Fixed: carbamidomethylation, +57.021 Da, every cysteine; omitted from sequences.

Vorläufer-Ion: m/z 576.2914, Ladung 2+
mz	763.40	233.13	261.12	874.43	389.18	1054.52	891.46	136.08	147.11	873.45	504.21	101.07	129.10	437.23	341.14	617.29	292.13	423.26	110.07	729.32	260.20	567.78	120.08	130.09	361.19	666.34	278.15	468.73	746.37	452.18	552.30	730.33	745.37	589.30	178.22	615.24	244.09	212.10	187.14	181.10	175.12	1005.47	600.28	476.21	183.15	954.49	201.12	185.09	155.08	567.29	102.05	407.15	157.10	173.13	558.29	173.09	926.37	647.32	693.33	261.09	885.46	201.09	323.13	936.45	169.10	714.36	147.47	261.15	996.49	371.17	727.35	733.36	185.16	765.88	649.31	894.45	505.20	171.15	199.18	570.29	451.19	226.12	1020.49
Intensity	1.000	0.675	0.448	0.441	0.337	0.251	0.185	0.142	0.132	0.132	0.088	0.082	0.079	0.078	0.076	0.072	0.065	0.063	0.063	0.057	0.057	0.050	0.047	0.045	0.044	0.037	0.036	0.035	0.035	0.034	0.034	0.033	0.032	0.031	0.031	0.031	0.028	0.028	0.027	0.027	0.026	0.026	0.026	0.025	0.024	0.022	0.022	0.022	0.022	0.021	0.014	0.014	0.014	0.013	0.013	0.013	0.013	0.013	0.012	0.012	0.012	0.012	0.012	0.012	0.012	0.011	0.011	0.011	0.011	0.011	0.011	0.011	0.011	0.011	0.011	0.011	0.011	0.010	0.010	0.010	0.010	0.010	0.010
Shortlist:
  PYQPNEYLK	firm
Modifications: none; Formula: C54H78N12O16; Mass error: +2.1 ppm; Intensity explained: 85%; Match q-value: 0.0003; Neutral mass: 1150.568 Da; Residues whose order the peaks leave open: none
Fragment ions:
- 147.11: y1
- 260.20: y2
- 423.26: y3
- 552.30: y4
- 666.34: y5
- 763.40: y6
- 891.46: y7
- 1054.52: y8
- 261.12: b2
- 389.18: b3
- 600.28: b5
- 729.32: b6
- 1005.47: b8
- 129.10: y1-H2O
- 130.09: y1-NH3
- 649.31: y5-NH3
- 746.37: y6-NH3
- 873.45: y7-H2O
- 874.43: y7-NH3
- 437.23: y7-H2O++
- 371.17: b3-H2O
- 233.13: a2
- 361.19: a3
- 567.29: prec-H2O++
- 567.78: prec-NH3++
- 212.10: int PN
- 226.12: int QP
- 244.09: int NE
- 292.13: int YQ
- 323.13: int PNE-H2O
- 341.14: int PNE
- 407.15: int NEY
- 504.21: int PNEY
- 617.29: int PNEYL
- 101.07: Imm-Q
- 102.05: Imm-E
- 136.08: Imm-Y
- 505.20: int PNEY M+1

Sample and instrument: Sample conditions: run type: standard; material: synthetic tryptic peptide pool. Instrument: Orbitrap Fusion ETD (fragmentation by HCD). The sample consists of synthetic peptides.